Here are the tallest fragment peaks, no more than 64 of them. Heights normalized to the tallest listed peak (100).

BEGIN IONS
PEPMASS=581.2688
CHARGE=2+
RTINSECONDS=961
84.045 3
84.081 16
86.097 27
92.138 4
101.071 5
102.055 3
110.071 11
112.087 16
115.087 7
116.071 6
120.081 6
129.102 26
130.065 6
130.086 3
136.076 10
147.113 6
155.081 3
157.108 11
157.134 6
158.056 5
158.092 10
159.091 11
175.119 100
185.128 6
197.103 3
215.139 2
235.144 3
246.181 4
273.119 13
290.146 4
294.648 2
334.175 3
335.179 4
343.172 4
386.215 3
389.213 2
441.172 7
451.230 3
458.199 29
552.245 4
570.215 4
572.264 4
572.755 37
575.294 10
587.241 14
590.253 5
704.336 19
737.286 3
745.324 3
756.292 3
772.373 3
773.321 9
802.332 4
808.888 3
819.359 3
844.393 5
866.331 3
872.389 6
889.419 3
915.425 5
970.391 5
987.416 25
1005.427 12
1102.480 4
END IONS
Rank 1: RGEN(+0.98)EWVDR (confident)
Theoretical neutral mass: 1160.5210 Da | Error: +1.7 ppm | Share of listed intensity explained: 64% | Bond coverage: 7 of 8 | Taxon: Coprothermobacter proteolyticus | Stretches of unproven order: G2-E3
Explained peaks: 175.119 y1, 572.755 precursor-NH3^2+, 458.199 b4, 987.416 b8, 704.336 y5, 112.087 R-NH3 immonium, 587.241 b5, 273.119 y2-NH3, 1005.427 y8, 159.091 W immonium, 157.108 y1-H2O, 158.092 y1-NH3, 575.294 y4, 773.321 b6, 441.172 b4-NH3, 872.389 b7, 844.393 a7, 970.391 b8-NH3, 290.146 y2, 343.172 b3, 802.332 y6-NH3, 572.264 precursor-H2O^2+, 570.215 b5-NH3, 84.045 E-H2O immonium, 819.359 y6, 745.324 a6, 102.055 E immonium, 197.103 b2-NH3, 756.292 b6-NH3, 389.213 y3

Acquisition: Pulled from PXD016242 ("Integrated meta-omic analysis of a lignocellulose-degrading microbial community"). Experimental condition: organism: SEM1b microbial consortium (Ruminiclostridium thermocellum, Coprothermobacter proteolyticus, Methanothermobacter thermautotrophicus and others); material: cells from culture; medium: spruce cellulose medium; time: 23 h. The proteins were cleaved with trypsin. Mass spectrometer Q Exactive, fragmentation HCD.